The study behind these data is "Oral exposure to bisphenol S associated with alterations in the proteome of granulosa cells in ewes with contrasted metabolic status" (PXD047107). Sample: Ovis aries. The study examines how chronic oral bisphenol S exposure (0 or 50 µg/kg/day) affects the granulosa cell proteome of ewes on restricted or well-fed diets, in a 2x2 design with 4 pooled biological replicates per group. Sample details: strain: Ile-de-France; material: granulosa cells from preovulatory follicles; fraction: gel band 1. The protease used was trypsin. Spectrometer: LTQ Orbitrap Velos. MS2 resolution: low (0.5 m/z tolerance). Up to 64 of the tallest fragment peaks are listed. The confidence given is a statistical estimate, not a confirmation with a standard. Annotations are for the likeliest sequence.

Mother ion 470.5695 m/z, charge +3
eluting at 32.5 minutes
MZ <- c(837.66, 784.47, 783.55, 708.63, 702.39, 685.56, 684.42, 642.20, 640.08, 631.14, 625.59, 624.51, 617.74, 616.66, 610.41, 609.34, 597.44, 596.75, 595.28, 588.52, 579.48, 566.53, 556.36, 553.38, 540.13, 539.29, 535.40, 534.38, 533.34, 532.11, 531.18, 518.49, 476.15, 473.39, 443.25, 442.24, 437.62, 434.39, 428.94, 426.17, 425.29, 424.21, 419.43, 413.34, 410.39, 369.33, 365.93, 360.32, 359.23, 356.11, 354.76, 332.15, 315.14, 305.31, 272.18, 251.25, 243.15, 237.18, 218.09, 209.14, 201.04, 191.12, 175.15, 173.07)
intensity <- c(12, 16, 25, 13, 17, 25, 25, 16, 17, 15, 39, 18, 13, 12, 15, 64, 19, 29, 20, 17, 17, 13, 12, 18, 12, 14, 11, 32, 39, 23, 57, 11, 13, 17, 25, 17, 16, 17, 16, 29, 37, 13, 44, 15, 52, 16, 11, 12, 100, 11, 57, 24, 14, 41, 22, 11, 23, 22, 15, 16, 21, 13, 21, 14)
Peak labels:
- 175.15: y(1)
- 218.09: b(2)
- 272.18: y(2)
- 305.31: y(5)^2
- 315.14: b(3)-17
- 332.15: b(3)
- 354.76: y(6)^2
- 359.23: y(3)
- 360.32: y(3) 13C
- 419.43: y(7)^2
- 596.75: y(10)^2
- 609.34: y(5)
- 610.41: y(5) 13C
- 625.59: y(11)^2
- 702.39: b(6)
Shortlist:
#1 C[+57.0215]GNQLEVHLSPR (high)
PTMs: carbamidomethylation on C1; Chemical formula: C58H96N20O19S; Theoretical neutral mass: 1408.6881 Da; Intensity explained: 35%; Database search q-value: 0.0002; Measured neutral mass: 1408.687 Da; Order not fixed by the main ion series: Q4-L5, H8-L9